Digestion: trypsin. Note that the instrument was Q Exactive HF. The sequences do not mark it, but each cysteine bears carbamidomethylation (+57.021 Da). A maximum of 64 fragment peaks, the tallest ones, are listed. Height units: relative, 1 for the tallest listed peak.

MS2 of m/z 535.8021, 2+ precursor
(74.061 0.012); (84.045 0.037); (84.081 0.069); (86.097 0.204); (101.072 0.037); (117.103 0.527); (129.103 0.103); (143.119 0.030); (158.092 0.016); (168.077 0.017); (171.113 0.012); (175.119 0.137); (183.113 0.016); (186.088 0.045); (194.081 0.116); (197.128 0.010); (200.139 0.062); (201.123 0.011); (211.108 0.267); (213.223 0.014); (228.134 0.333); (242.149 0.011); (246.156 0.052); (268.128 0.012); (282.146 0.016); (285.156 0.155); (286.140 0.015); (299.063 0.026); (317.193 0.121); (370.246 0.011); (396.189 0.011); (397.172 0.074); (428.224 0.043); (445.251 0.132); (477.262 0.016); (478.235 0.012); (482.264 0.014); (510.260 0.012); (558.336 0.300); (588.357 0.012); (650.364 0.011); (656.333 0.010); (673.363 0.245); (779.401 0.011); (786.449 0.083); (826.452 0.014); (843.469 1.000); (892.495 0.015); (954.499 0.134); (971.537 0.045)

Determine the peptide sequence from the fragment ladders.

A precursor at m/z 535.8021 with charge 2+ means a neutral mass of 1069.590 Da.

y ladder, read from the C-terminal end, beginning with water plus a proton (19.018):
y1 175.119: +156.101 = R
y2 246.156: +71.037 = A
y3 317.193: +71.037 = A
y4 445.251: +128.058 = Q
y5 558.336: +113.085 = L/I
y6 673.363: +115.027 = D
y7 786.449: +113.086 = L/I
y8 843.469: +57.020 = G
Subtract the last y ion from the whole peptide (MH+): 227.13 = a gap that could be A + R, or L/I + N, or Q + V

Take a proton (1.007) as the start and read the b series from the N-terminus:
b2 228.134: +227.127 = a gap that could be A + R, or L/I + N, or Q + V
b3 285.156: +57.022 = G

These singly charged ions give only part of the sequence: (227.127 Da)GLDLQAAR. Mass does not tell L from I, so L stands for either.

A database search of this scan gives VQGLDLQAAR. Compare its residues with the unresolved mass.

VQ weighs 227.127, for the gap of 227.127.
Peptide mass: 1069.588 Da (calculated).

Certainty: secure, 99%
Labelled peaks: 84.045 (imm. Q-NH3), 86.097 (imm. L/I), 101.072 (imm. Q), 143.119 (GL-CO internal), 158.092 (y(1)-NH3), 171.113 (GL internal), 175.119 (y(1)), 186.088 (QG internal), 200.139 (a(2)), 211.108 (b(2)-NH3), 228.134 (b(2)), 242.149 (LQ internal), 246.156 (y(2)), 268.128 (b(3)-NH3), 285.156 (b(3)), 286.140 (GLD internal), 317.193 (y(3)), 428.224 (y(4)-NH3), 445.251 (y(4)), 477.262 (y(9)-H2O 2+), 558.336 (y(5)), 656.333 (y(6)-NH3), 673.363 (y(6)), 786.449 (y(7)), 843.469 (y(8)), 954.499 (y(9)-NH3)